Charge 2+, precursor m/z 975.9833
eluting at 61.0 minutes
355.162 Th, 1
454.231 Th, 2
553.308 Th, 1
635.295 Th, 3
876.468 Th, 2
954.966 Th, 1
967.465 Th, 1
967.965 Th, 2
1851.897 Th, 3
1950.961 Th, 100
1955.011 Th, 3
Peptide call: VPAGEVYTEEIKNSQMR
How sure: good, 90%
Mods: none | Error: +0.2 ppm | Share of listed intensity explained: 94% | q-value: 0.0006 | Neutral mass: 1949.952 Da | Cleavage: one end was not made by the enzyme
Fragment annotation: 635.295 = y5 | 876.468 = y7 | 1851.897 = y16 | 454.231 = b5 | 967.465 = parent-17^2 | 1950.961 = parent | 967.965 = parent-17^2 M+1

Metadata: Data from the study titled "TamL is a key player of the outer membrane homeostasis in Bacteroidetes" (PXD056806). Taxonomy: Flavobacterium johnsoniae. Conditions of this sample: medium: CYE medium. The sample was digested using trypsin. The peptides were measured on timsTOF Pro.